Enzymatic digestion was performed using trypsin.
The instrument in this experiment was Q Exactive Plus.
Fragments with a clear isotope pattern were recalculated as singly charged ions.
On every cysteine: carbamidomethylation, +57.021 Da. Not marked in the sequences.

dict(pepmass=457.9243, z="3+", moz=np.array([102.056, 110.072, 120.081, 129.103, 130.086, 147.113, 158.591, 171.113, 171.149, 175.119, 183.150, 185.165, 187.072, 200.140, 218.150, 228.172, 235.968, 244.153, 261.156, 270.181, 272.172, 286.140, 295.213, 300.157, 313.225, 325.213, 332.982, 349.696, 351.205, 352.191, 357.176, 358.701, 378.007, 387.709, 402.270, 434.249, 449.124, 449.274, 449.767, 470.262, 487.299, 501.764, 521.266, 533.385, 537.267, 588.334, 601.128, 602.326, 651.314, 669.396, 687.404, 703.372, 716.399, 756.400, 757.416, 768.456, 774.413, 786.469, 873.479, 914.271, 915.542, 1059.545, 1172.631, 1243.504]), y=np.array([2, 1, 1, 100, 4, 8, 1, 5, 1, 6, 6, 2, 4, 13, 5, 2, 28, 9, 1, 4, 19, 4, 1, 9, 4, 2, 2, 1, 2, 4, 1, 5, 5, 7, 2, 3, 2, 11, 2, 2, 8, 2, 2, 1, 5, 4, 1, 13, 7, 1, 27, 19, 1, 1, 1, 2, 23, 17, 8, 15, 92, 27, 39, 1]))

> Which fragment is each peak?
102.056 (immonium E) | 175.119 (y1) | 200.140 (b2) | 244.153 (y4^2+) | 272.172 (y2) | 286.140 (internal GEV) | 295.213 (b3-H2O) | 300.157 (internal LGE) | 313.225 (b3) | 352.191 (y6^2+) | 357.176 (internal GEVA) | 387.709 (y7^2+) | 434.249 (y12^3+) | 487.299 (y4) | 501.764 (y9^2+) | 521.266 (y10-H2O^2+) | 602.326 (y5) | 669.396 (b7) | 703.372 (y6) | 756.400 (y7-H2O) | 774.413 (y7) | 873.479 (y8) | 1059.545 (y10) | 1172.631 (y11)

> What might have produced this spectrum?
1. AKLGEVATDSKPR | very high